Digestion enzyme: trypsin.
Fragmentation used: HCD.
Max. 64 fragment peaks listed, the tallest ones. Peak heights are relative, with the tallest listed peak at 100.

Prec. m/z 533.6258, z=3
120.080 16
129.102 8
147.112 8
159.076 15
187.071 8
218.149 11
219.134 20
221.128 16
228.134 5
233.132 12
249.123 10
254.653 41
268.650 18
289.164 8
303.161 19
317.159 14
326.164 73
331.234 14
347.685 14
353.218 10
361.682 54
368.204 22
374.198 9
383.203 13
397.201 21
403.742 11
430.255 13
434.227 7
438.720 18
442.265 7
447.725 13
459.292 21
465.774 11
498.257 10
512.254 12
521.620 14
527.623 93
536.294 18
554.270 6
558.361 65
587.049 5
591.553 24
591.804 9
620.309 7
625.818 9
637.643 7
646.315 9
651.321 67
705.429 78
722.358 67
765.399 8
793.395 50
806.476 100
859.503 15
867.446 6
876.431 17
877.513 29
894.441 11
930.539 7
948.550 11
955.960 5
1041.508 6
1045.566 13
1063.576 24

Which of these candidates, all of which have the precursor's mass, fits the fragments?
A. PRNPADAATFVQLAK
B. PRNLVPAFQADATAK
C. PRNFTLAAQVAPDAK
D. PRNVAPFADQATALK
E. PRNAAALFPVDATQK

A.

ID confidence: very strong
Fragment ions:
| m/z | ion |
|---|---|
| 147.112 | y_1 +K |
| 218.149 | y_2 +A |
| 331.234 | y_3 +L |
| 459.292 | y_4 +Q |
| 558.361 | y_5 +V |
| 705.429 | y_6 +F |
| 353.218 | y_6²⁺ |
| 806.476 | y_7 +T |
| 403.742 | y_7²⁺ |
| 877.513 | y_8 +A |
| 948.550 | y_9 +A |
| 1063.576 | y_10 +D |
| 368.204 | b_3 +PRN |
| 233.132 | b_4²⁺ +P |
| 536.294 | b_5 +A |
| 268.650 | b_5²⁺ |
| 651.321 | b_6 +D |
| 326.164 | b_6²⁺ |
| 722.358 | b_7 +A |
| 361.682 | b_7²⁺ |
| 793.395 | b_8 +A |
| 397.201 | b_8²⁺ |
| 894.441 | b_9 +T |
| 447.725 | b_9²⁺ |
| 1041.508 | b_10 +F |
| 129.102 | y_1-H2O |
| 442.265 | y_4-NH3 |
| 859.503 | y_8-H2O |
| 430.255 | y_8-H2O²⁺ |
| 930.539 | y_9-H2O |
| 465.774 | y_9-H2O²⁺ |
| 1045.566 | y_10-H2O |
| 317.159 | b_6-H2O²⁺ |
| 876.431 | b_9-H2O |
| 438.720 | b_9-H2O²⁺ |
| 512.254 | b_10-H2O²⁺ |
| 625.818 | b_12-H2O²⁺ |
| 765.399 | a_8 |
| 527.623 | parent-H2O³⁺ |
| 159.076 | int AD-CO |
| 187.071 | int AD |
| 221.128 | int TF-CO |
| 228.134 | int VQ |
| 249.123 | int TF |
| 120.080 | imm. F |